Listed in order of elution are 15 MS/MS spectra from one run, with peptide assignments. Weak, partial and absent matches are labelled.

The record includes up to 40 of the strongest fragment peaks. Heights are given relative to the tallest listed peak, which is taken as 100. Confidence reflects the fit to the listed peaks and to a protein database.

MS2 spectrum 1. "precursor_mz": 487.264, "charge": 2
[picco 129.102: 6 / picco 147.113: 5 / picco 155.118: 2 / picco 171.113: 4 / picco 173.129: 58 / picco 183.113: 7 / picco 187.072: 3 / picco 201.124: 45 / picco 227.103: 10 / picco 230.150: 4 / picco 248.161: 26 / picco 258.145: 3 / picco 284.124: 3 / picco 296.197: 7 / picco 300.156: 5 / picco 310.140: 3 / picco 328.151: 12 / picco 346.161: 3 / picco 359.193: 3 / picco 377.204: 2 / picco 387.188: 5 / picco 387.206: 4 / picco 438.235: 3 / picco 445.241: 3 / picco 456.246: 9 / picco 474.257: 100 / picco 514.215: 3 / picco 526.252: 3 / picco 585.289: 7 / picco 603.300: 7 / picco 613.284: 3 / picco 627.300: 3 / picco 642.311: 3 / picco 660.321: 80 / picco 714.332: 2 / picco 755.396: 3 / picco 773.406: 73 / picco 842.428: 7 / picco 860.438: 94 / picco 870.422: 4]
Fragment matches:
m/z 129.102: y1-H2O
m/z 147.113: y1
m/z 171.113: LG internal
m/z 173.129: a2
m/z 183.113: b2-H2O
m/z 187.072: GE internal
m/z 201.124: b2
m/z 227.103: EP internal
m/z 230.150: y2-H2O
m/z 248.161: y2
m/z 258.145: SLG internal
m/z 284.124: GEP internal
m/z 296.197: b3-H2O
m/z 300.156: LGE internal
m/z 310.140: PET-H2O internal
m/z 328.151: PET internal
m/z 359.193: y3-H2O
m/z 377.204: y3
m/z 387.188: SLGE internal
m/z 387.206: y7^2
m/z 456.246: y4-H2O
m/z 474.257: y4
m/z 585.289: y5-H2O
m/z 603.300: y5
m/z 642.311: y6-H2O
m/z 660.321: y6
m/z 755.396: y7-H2O
m/z 773.406: y7
m/z 842.428: y8-H2O
m/z 860.438: y8
Shortlist:
1) ISLGEPETK [confident]
Modified residues: none
Explained intensity: 95%
Cleavages seen: 8 of 8

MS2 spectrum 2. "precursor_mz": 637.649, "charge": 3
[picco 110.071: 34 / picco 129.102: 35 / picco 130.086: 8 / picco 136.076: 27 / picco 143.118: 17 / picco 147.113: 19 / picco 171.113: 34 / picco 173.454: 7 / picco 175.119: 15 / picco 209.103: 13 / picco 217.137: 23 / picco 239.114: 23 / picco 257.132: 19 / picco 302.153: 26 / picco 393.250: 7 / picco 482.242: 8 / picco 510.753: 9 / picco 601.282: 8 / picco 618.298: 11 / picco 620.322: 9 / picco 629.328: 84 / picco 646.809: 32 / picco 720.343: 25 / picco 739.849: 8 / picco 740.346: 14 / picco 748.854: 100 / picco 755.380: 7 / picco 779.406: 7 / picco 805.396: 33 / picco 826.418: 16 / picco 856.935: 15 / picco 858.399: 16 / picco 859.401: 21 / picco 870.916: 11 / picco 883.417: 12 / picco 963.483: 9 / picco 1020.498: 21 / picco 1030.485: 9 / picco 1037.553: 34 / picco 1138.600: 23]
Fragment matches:
m/z 110.071: immonium H
m/z 143.118: a2
m/z 171.113: b2
m/z 175.119: y1
m/z 209.103: HA internal
m/z 302.153: b3
m/z 482.242: y8^2
m/z 510.753: y9^2
m/z 618.298: y11^2
m/z 646.809: y12^2
m/z 720.343: y13^2
m/z 739.849: y14-H2O^2
m/z 740.346: y14-NH3^2
m/z 748.854: y14^2
m/z 755.380: y6
m/z 805.396: y15^2
m/z 826.418: y7
m/z 870.916: y16^2
m/z 963.483: y8
m/z 1020.498: y9
Shortlist:
1) VAMIGFGSQGHAH[+15.9949]AENLR [probable]
Modified residues: oxidation on H13
Explained intensity: 52%
Cleavages seen: 11 of 17
Probable co-eluting peptide: HTTSVLEDFVK/2 at m/z 638.33, with y1 147.113, b2 239.114, y3 393.250, b8 883.417, b9 1030.485, y9 1037.553, y10 1138.600

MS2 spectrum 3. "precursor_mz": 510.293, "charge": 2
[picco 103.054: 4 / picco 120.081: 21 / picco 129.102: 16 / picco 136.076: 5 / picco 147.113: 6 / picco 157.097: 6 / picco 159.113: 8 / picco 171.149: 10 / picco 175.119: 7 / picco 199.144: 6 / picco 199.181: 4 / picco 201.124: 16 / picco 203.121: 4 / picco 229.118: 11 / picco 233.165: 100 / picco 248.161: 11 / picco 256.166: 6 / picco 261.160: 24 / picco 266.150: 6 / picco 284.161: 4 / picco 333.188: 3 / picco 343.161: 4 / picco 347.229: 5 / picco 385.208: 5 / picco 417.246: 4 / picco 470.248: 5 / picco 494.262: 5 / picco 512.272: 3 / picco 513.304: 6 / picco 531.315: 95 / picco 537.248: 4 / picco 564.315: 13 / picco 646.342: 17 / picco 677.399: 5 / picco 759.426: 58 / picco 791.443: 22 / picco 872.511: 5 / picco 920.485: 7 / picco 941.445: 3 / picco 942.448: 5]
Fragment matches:
m/z 120.081: immonium F
m/z 129.102: y1-H2O
m/z 147.113: y1
m/z 201.124: VT internal
m/z 229.118: ID internal
m/z 233.165: a2
m/z 248.161: y2
m/z 261.160: b2
m/z 266.150: PSV-H2O internal
m/z 284.161: PSV internal
m/z 347.229: y3
m/z 385.208: PSVT internal
m/z 513.304: y5-H2O
m/z 531.315: y5
m/z 646.342: y6
m/z 759.426: y7
m/z 872.511: y8
Shortlist:
1) FIIDPSVTK [confident]
Modified residues: none
Explained intensity: 74%
Cleavages seen: 7 of 8

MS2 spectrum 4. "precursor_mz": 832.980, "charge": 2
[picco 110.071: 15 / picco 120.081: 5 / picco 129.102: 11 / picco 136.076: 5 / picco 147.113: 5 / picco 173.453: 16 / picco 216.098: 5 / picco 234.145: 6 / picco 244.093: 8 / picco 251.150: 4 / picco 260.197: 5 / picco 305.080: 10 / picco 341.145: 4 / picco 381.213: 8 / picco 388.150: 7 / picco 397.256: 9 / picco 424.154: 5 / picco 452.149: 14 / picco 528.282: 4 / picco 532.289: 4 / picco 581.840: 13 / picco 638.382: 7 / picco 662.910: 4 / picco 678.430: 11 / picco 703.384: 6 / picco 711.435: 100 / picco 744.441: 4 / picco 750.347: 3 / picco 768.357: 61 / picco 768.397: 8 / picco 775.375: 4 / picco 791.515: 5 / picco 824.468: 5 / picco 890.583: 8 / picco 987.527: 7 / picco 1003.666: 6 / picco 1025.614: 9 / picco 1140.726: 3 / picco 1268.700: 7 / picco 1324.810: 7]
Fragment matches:
m/z 110.071: immonium H
m/z 129.102: y1-H2O
m/z 147.113: y1
m/z 216.098: a2
m/z 244.093: b2
m/z 251.150: HI internal
m/z 260.197: y2
m/z 341.145: b3
m/z 397.256: y3
m/z 532.289: PPSHI internal
m/z 662.910: y12^2
m/z 678.430: y6
m/z 703.384: b13^2
m/z 711.435: y13^2
m/z 775.375: b7
m/z 791.515: y7
m/z 824.468: parent-NH3^2
m/z 890.583: y8
m/z 987.527: b9
m/z 1003.666: y9
m/z 1140.726: y10
m/z 1268.700: b12
m/z 1324.810: y12
Shortlist:
1) NEPPSHIVLPAIHLK [confident]
Modified residues: none
Explained intensity: 57%
Cleavages seen: 10 of 14

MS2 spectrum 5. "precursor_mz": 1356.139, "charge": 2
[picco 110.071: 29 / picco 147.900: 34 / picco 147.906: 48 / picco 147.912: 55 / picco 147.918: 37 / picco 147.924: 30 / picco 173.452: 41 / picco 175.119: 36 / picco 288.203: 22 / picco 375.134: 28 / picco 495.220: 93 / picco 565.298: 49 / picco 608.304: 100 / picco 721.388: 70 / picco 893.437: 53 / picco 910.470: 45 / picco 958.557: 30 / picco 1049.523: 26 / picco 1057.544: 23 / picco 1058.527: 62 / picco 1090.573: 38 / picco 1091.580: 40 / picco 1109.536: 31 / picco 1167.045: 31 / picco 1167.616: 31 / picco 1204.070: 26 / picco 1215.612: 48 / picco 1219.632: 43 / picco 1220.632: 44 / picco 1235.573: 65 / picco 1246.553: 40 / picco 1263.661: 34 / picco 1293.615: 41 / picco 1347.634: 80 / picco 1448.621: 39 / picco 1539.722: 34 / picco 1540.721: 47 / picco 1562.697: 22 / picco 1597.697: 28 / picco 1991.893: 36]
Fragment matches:
m/z 110.071: immonium H
m/z 175.119: y1
m/z 495.220: b4
m/z 608.304: b5
m/z 721.388: b6
m/z 893.437: b8
m/z 1246.553: y10
m/z 1263.661: b11
m/z 1347.634: parent-NH3^2
m/z 1448.621: y12
Shortlist:
1) IEHDLIGDKEISDEC[+57.0215]YYGVQTAR [probable]
Modified residues: carbamidomethylation on C15
Explained intensity: 34%
Cleavages seen: 7 of 22

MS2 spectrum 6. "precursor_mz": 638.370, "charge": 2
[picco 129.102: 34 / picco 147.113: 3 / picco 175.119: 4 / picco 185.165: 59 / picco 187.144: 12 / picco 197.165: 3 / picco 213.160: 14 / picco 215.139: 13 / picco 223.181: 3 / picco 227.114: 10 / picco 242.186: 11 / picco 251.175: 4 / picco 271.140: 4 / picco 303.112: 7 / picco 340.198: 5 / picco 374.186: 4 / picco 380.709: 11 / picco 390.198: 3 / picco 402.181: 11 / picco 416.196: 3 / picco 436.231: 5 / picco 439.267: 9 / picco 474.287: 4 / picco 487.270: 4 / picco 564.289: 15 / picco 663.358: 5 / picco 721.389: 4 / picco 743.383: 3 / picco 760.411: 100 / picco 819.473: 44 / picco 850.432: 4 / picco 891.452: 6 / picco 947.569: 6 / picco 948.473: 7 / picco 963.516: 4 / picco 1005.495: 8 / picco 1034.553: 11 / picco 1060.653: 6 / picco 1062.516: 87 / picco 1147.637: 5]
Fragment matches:
m/z 129.102: y1-H2O
m/z 147.113: y1
m/z 242.186: b2
m/z 390.198: y3
m/z 721.389: y6
m/z 850.432: y7
m/z 963.516: y8
m/z 1034.553: y9
m/z 1147.637: y10
Shortlist:
1) KLALEFALNEK [probable]
Modified residues: none
Explained intensity: 14%
Cleavages seen: 7 of 10
Probable co-eluting peptide: VIGGGMPVGAFGGR/2 at m/z 637.84, with y1 175.119, b2 213.160, y4 436.231, y6 564.289, y7 663.358, y8 760.411, y9 891.452, y10 948.473, y11 1005.495, y12 1062.516

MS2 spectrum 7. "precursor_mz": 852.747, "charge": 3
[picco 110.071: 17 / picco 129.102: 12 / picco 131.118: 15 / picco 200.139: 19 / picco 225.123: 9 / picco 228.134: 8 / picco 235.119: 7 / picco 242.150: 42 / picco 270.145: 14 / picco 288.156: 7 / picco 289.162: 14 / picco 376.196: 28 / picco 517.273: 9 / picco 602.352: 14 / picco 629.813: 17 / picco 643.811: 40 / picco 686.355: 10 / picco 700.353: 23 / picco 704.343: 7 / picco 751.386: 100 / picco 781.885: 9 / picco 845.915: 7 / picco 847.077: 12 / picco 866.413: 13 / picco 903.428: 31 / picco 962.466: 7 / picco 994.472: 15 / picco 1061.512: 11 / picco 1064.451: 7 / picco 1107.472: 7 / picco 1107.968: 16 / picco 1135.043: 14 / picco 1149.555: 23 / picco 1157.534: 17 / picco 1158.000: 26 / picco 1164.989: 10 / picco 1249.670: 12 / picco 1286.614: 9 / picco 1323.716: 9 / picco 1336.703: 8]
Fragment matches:
m/z 110.071: immonium H
m/z 235.119: PH internal
m/z 270.145: b3-H2O
m/z 288.156: b3
m/z 289.162: y2
m/z 376.196: y6^2
m/z 517.273: y4
m/z 643.811: b11^2
m/z 700.353: b12^2
m/z 704.343: y11^2
m/z 751.386: y6
m/z 781.885: b13^2
m/z 845.915: b14^2
m/z 847.077: parent-NH3^3
m/z 866.413: y7
m/z 903.428: b15^2
m/z 994.472: y8
m/z 1061.512: y17^2
m/z 1135.043: y18^2
m/z 1149.555: b10
m/z 1157.534: y9
m/z 1286.614: b11
Shortlist:
1) SSLFNTDRIDHLYQDPHVENR [confident]
Modified residues: none
Explained intensity: 63%
Cleavages seen: 10 of 20

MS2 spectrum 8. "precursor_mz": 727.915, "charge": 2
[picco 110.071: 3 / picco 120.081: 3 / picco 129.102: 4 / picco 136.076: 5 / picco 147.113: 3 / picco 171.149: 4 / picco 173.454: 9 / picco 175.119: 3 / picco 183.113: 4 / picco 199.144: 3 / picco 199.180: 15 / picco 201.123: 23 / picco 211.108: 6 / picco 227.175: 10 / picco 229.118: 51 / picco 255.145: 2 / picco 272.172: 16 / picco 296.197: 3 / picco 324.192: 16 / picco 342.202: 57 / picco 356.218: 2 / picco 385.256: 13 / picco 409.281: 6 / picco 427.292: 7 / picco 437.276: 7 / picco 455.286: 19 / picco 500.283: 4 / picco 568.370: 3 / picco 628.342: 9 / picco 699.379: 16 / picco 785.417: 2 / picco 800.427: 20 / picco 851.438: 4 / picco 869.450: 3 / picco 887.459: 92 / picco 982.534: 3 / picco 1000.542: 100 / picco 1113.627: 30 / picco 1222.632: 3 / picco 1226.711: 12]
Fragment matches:
m/z 175.119: y1
m/z 199.180: LI-CO internal
m/z 201.123: a2
m/z 211.108: b2-H2O
m/z 227.175: LI internal
m/z 229.118: b2
m/z 255.145: y2-NH3
m/z 272.172: y2
m/z 324.192: b3-H2O
m/z 342.202: b3
m/z 385.256: y3
m/z 427.292: a4
m/z 437.276: b4-H2O
m/z 455.286: b4
m/z 500.283: y4
m/z 568.370: b5
m/z 628.342: y5
m/z 699.379: y6
m/z 800.427: y7
m/z 869.450: y8-H2O
m/z 887.459: y8
m/z 982.534: y9-H2O
m/z 1000.542: y9
m/z 1113.627: y10
m/z 1226.711: y11
Shortlist:
1) EVLIISTAQDLPR [confident]
Modified residues: none
Explained intensity: 90%
Cleavages seen: 11 of 12

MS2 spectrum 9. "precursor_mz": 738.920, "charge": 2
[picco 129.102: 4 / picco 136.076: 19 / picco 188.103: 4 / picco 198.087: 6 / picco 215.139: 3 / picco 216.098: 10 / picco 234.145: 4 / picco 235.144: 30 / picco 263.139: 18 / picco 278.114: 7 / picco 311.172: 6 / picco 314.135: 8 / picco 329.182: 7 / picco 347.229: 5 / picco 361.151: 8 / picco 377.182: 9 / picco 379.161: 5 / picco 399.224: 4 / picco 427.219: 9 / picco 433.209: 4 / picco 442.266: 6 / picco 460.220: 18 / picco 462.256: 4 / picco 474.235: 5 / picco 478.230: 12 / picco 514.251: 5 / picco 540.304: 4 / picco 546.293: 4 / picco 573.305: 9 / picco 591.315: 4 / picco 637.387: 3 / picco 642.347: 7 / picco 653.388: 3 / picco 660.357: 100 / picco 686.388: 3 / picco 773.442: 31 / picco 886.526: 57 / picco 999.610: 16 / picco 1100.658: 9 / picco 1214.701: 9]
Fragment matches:
m/z 129.102: y1-H2O
m/z 136.076: immonium Y
m/z 188.103: NT-CO internal
m/z 198.087: NT-H2O internal
m/z 215.139: TI internal
m/z 216.098: NT internal
m/z 234.145: y2
m/z 235.144: a2
m/z 263.139: b2
m/z 278.114: YN internal
m/z 311.172: NTI-H2O internal
m/z 314.135: PTD internal
m/z 329.182: NTI internal
m/z 347.229: y3
m/z 361.151: YNT-H2O internal
m/z 377.182: b3
m/z 379.161: YNT internal
m/z 427.219: IPTD internal
m/z 442.266: NTIL internal
m/z 460.220: b4-H2O
m/z 462.256: y4
m/z 478.230: b4
m/z 514.251: PTDLS internal
m/z 573.305: b5-H2O
m/z 591.315: b5
m/z 642.347: y6-H2O
m/z 660.357: y6
m/z 686.388: b6-H2O
m/z 773.442: y7
m/z 886.526: y8
m/z 999.610: y9
m/z 1100.658: y10
m/z 1214.701: y11
Shortlist:
1) VYNTILIPTDLSK [confident]
Modified residues: none
Explained intensity: 95%
Cleavages seen: 9 of 12

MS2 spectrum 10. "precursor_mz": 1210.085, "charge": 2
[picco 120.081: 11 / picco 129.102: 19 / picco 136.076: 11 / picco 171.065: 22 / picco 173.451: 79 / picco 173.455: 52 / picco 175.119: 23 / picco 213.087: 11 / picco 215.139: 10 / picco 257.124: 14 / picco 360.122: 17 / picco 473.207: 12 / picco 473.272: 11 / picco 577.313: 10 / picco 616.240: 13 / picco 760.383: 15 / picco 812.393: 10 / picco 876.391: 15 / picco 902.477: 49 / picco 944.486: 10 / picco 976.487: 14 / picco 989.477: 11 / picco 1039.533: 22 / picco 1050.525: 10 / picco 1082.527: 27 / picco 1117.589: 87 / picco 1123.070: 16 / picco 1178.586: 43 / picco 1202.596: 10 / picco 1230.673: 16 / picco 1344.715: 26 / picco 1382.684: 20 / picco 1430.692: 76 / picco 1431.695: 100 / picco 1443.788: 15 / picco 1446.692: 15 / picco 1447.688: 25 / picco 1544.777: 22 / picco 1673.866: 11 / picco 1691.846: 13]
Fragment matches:
m/z 120.081: immonium F
m/z 136.076: immonium Y
m/z 175.119: y1
m/z 257.124: b3
m/z 360.122: PDM[+15.9949] internal
m/z 473.207: PDM[+15.9949]L internal
m/z 577.313: y5
m/z 616.240: b6
m/z 812.393: b8-CH4SO
m/z 876.391: b8
m/z 902.477: y8
m/z 989.477: b9
m/z 1039.533: y9
m/z 1202.596: y10
m/z 1430.692: y12
m/z 1431.695: y12 iso1
Shortlist:
1) AANPDM[+15.9949]LFLPMYHPEVSMIAR [probable]
Modified residues: oxidation on M6
Explained intensity: 41%
Cleavages seen: 9 of 20

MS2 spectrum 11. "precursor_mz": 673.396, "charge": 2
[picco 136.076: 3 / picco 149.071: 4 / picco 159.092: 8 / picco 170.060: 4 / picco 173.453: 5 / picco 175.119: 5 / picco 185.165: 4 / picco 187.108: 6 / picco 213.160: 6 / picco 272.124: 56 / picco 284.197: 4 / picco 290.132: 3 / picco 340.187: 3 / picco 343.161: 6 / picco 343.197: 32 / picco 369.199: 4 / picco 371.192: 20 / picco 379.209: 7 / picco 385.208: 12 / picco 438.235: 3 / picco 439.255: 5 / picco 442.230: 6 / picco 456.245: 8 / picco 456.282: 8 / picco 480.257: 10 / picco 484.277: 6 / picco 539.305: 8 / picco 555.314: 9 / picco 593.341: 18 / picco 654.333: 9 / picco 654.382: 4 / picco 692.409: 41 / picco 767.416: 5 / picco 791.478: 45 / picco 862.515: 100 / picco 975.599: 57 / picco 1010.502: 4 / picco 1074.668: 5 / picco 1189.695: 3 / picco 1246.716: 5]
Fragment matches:
m/z 175.119: y1
m/z 185.165: VI-CO internal
m/z 213.160: VI internal
m/z 272.124: b3
m/z 284.197: VIA internal
m/z 343.197: a4
m/z 371.192: b4
m/z 379.209: y3
m/z 385.208: GDVI internal
m/z 456.282: a5
m/z 480.257: y4
m/z 484.277: b5
m/z 555.314: b6
m/z 593.341: y5
m/z 654.382: b7
m/z 692.409: y6
m/z 791.478: y7
m/z 862.515: y8
m/z 975.599: y9
m/z 1074.668: y10
m/z 1189.695: y11
m/z 1246.716: y12
Shortlist:
1) VGDVIAVVITGFR [confident]
Modified residues: none
Explained intensity: 83%
Cleavages seen: 11 of 12

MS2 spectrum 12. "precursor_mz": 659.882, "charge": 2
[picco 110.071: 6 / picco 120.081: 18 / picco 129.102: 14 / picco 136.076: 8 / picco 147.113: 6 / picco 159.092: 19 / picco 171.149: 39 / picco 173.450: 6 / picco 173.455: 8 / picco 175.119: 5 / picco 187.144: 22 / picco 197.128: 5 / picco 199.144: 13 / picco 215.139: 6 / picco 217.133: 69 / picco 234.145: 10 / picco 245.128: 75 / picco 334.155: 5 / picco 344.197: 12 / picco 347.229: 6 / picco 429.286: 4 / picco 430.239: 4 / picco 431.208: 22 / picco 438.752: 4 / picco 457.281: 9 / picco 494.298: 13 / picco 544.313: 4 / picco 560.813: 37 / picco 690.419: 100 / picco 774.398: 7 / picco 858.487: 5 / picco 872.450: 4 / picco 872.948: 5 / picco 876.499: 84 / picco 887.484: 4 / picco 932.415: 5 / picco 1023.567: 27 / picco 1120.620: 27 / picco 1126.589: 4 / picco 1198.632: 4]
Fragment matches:
m/z 120.081: immonium F
m/z 129.102: y1-H2O
m/z 147.113: y1
m/z 159.092: immonium W
m/z 171.149: a2
m/z 197.128: VP internal
m/z 199.144: b2
m/z 217.133: PF-CO internal
m/z 234.145: y2
m/z 245.128: PF internal
m/z 334.155: FW internal
m/z 344.197: VPF internal
m/z 347.229: y3
m/z 430.239: y7-NH3^2
m/z 431.208: PFW internal
m/z 438.752: y7^2
m/z 457.281: PVFL internal
m/z 494.298: y4
m/z 544.313: PVFLS internal
m/z 560.813: y9^2
m/z 690.419: y6
m/z 774.398: PFWPVF internal
m/z 858.487: y7-H2O
m/z 876.499: y7
m/z 1023.567: y8
m/z 1120.620: y9
Shortlist:
1) VVPFWPVFLSK [confident]
Modified residues: none
Explained intensity: 88%
Cleavages seen: 8 of 10

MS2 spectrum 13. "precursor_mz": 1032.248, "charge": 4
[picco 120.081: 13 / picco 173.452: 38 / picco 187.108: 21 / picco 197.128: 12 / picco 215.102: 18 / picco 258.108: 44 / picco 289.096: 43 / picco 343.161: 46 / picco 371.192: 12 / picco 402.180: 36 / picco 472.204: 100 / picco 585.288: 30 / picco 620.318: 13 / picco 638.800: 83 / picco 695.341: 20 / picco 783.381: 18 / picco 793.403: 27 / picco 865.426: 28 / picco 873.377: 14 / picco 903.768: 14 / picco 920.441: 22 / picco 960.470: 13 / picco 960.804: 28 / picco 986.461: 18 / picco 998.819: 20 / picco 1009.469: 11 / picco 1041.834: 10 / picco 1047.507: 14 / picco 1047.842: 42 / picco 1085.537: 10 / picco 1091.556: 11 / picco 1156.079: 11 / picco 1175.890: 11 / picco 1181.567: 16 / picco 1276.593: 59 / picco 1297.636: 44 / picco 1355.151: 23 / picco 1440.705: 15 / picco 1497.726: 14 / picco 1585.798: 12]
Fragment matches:
m/z 120.081: immonium F
m/z 187.108: a2
m/z 197.128: PV internal
m/z 215.102: b2
m/z 258.108: QE internal
m/z 289.096: C[+57.0215]Q internal
m/z 343.161: b3
m/z 371.192: QEI internal
m/z 402.180: IC[+57.0215]Q internal
m/z 472.204: b4
m/z 585.288: b5
m/z 620.318: y6
m/z 638.800: y11^2
m/z 695.341: y12^2
m/z 783.381: y7
m/z 793.403: y14^2
m/z 865.426: y24^3
m/z 873.377: b7
m/z 903.768: y25^3
m/z 920.441: y8
m/z 960.470: y27^3
m/z 960.804: y27^3 iso1
m/z 986.461: b8
m/z 1047.507: y29^3
m/z 1047.842: y29^3 iso1
m/z 1091.556: y20^2
m/z 1156.079: y21^2
m/z 1276.593: y11
m/z 1297.636: y24^2
m/z 1355.151: y25^2
m/z 1585.798: y14
Shortlist:
1) DVQEIC[+57.0215]QIFNGIDPADEGPKGWAPVLPMQHYSMGGIR [probable]
Modified residues: carbamidomethylation on C6
Explained intensity: 86%
Cleavages seen: 17 of 36

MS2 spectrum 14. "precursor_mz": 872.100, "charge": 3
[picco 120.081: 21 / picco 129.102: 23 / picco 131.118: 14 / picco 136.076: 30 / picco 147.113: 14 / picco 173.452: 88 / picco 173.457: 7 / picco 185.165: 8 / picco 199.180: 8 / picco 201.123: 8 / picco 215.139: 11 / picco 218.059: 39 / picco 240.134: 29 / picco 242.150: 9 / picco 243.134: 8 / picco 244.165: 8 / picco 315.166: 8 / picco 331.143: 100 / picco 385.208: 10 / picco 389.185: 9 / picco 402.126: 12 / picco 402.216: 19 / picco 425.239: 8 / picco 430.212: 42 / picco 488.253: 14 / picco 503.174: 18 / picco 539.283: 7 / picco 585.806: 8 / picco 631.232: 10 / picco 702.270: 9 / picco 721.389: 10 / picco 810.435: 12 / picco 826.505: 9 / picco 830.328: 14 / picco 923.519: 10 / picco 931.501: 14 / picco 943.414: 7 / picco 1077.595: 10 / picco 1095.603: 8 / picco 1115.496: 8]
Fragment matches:
m/z 120.081: immonium F
m/z 129.102: y1-H2O
m/z 136.076: immonium Y
m/z 147.113: y1
m/z 244.165: y2
m/z 315.166: b3
m/z 826.505: y8
Shortlist:
1) NSLEAM[+15.9949]YSQMSVFNGILDIAVAPK [unlikely]
2) NSLEAMYSQM[+15.9949]SVFNGILDIAVAPK [unlikely]

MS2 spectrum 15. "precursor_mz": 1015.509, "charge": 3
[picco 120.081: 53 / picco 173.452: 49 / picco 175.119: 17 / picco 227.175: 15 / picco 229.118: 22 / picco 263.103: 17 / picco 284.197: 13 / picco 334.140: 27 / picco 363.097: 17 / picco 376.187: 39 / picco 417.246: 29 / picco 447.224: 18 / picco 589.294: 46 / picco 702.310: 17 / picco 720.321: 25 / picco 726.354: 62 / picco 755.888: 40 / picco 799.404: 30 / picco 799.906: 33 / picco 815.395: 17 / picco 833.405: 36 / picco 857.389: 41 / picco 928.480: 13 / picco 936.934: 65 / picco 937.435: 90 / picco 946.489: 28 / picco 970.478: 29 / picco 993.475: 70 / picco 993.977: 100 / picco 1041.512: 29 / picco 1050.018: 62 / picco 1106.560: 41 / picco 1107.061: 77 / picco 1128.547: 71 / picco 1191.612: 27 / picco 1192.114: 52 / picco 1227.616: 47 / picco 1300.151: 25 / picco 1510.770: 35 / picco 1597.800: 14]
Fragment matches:
m/z 120.081: immonium F
m/z 175.119: y1
m/z 227.175: LL internal
m/z 229.118: b2
m/z 263.103: DF internal
m/z 284.197: GLL internal
m/z 334.140: DFA internal
m/z 363.097: C[+57.0215]DS internal
m/z 376.187: b3
m/z 417.246: y3
m/z 447.224: b4
m/z 589.294: y5
m/z 702.310: b7-H2O
m/z 720.321: b7
m/z 726.354: y6
m/z 755.888: y14^2
m/z 799.404: y15^2
m/z 799.906: y15^2 iso1
m/z 815.395: b8-H2O
m/z 833.405: b8
m/z 857.389: y7
m/z 928.480: b9-H2O
m/z 936.934: y17^2
m/z 937.435: y17^2 iso1
m/z 946.489: b9
m/z 970.478: y8
m/z 993.475: y18^2
m/z 993.977: y18^2 iso1
m/z 1041.512: y9
m/z 1050.018: y19^2
m/z 1106.560: y20^2
m/z 1107.061: y20^2 iso1
m/z 1128.547: y10
m/z 1191.612: y22^2
m/z 1192.114: y22^2 iso1
m/z 1227.616: y11
m/z 1510.770: y14
m/z 1597.800: y15
Shortlist:
1) LDFASEGLLLLC[+57.0215]DSPSVVSALMHGDLER [confident]
Modified residues: carbamidomethylation on C12
Explained intensity: 95%
Cleavages seen: 20 of 27

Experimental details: The study covers Sulfurospirillum multivorans and Sulfurospirillum cavolei NBRC 109482. Proteomics of Sulfurospirillum multivorans and Sulfurospirillum cavolei to study fermentative hydrogen production. Cells were grown on pyruvate alone (fermentation) or pyruvate with fumarate as electron acceptor (respiration), and their proteomes were compared to identify the hydrogenase and enzymes involved in fermentation. Sample conditions: material: cells; extract: crude extract, short SDS gel cleanup. Peptides were produced with trypsin as the protease. The fragmentation method was HCD, and the measurements were made on Orbitrap Fusion.